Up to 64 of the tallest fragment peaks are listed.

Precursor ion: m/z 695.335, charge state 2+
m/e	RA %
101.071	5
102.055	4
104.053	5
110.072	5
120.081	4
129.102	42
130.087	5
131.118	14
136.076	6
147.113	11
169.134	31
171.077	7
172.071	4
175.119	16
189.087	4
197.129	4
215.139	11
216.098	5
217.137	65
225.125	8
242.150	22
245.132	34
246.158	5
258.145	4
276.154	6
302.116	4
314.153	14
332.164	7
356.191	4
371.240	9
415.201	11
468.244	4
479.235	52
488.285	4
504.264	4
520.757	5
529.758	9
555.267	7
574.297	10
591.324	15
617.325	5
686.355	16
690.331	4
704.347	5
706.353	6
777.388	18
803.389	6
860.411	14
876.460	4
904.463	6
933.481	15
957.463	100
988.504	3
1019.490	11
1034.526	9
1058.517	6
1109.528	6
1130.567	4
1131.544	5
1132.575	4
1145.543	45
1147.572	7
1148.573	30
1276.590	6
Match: IMSTPGGEEAIER
ID confidence: confident, 99%
Modifications: none; Molecular formula: C57H96N16O22S; Explained intensity: 51%; Precursor neutral mass: 1388.655 Da; Residues whose order the peaks leave open: G7-E8, A10-E12
Fragment assignments: 102.055 = immonium E; 104.053 = immonium M; 171.077 = int. ST-H2O; 175.119 = y1; 189.087 = int. ST; 217.137 = a2; 245.132 = b2; 314.153 = b3-H2O; 332.164 = b3; 415.201 = b4-H2O; 479.235 = y9²⁺; 488.285 = y4; 520.757 = y10-H2O²⁺; 529.758 = y10²⁺; 617.325 = y5; 803.389 = y7; 860.411 = y8; 957.463 = y9; 1058.517 = y10; 1145.543 = y11; 1276.590 = y12

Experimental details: Organisms in this study: Homo sapiens and Mus musculus. Digestion: trypsin. Acquisition was done on Q Exactive.